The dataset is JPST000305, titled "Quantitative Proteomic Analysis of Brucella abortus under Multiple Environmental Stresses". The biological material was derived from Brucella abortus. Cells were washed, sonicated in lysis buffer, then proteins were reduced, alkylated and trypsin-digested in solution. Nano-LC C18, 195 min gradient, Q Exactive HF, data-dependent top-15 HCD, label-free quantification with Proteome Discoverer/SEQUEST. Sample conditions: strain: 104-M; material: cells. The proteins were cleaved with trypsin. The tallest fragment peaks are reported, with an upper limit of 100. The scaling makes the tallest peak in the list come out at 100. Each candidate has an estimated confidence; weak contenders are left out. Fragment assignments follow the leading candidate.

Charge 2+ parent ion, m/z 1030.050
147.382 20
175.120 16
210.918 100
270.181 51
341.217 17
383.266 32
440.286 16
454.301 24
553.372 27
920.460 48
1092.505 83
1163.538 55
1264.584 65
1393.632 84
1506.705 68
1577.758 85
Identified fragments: [(175.120, "y1+ +R"), (920.460, "y9+"), (1092.505, "y11+ +GD"), (1163.538, "y12+ +A"), (1264.584, "y13+ +T"), (1393.632, "y14+ +E"), (1506.705, "y15+ +I"), (1577.758, "y16+ +A"), (270.181, "b3+ +LGV"), (383.266, "b4+ +L"), (553.372, "b6+ +VA")]
Shortlist:
- LGVLVAIETAGDAEAAQAFGR: 99%
Calculated monoisotopic mass: 2058.0746 Da | Matched intensity: 78% | Cleavages seen: 10 of 20 | From protein: Elongation factor Ts (tsf, Q57CX8) | Position in protein: 164-184 | Protein's organism: Brucella abortus